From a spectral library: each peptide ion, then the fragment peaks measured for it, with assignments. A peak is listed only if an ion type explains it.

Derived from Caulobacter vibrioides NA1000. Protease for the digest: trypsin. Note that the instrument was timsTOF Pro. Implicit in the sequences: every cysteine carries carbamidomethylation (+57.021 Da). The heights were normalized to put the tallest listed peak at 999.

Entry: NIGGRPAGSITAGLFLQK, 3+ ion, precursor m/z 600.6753
258.148 249 y2-NH3
275.169 110 y2
388.255 125 y3
535.325 321 y4
648.397 86 y5
666.379 97 b7
705.429 492 y6
758.429 116 y15++
776.462 278 y7
778.424 318 y16-NH3++
792.399 102 b9-H2O
843.483 79 y17++
877.510 388 y8
1572.881 999 y16
Probability correct: 99%

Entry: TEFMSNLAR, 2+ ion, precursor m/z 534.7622
213.087 44 b2-H2O
231.094 44 b2
333.119 37 int(MSN)
378.165 179 b3
386.202 44 int(SNLA)
410.709 48 y7-H2O++
456.252 40 y4-NH3
473.282 104 y4
480.192 30 int(FMSN)
525.750 36 precursor-H2O++
543.283 138 y5-NH3
560.315 421 y5
691.355 690 y6
821.397 46 y7-NH3
838.420 999 y7
967.463 36 y8
Probability correct: 99%